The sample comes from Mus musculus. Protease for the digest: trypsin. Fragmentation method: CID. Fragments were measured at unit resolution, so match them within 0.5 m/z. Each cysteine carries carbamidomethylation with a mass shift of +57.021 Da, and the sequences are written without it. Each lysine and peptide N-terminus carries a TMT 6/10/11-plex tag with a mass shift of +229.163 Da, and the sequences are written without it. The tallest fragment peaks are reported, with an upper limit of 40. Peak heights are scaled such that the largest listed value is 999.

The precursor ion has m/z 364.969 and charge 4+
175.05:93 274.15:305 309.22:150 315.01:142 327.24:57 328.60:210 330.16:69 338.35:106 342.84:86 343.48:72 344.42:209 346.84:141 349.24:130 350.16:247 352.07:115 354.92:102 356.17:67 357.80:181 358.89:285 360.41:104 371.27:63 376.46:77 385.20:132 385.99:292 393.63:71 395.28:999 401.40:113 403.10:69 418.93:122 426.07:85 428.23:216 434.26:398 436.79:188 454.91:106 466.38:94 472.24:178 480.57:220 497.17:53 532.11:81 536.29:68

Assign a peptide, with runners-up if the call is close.
RGAAAIREEVR, 99%

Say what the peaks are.
ion	m/z
y1	175.05
y2	274.15
y3	403.10
y4	532.11
y6^2	401.40
y7^2	436.79
y8^2	472.24
y10^2	536.29
b9^3	395.28
b6^2 or y3-H2O	385.20

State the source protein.
E3 ubiquitin-protein ligase UBR4 (Ubr4, A2AN08), residues 3913 to 3923.

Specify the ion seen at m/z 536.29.
What appears at m/z 536.29 is y10^2, namely the last 10 residues (GAAAIREEVR), charge 2+.

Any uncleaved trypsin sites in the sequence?
Cleavage was missed after R1 and R7, for a total of 2.

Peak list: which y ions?
y1, y2, y3, y4, y6, y7, y8 and y10.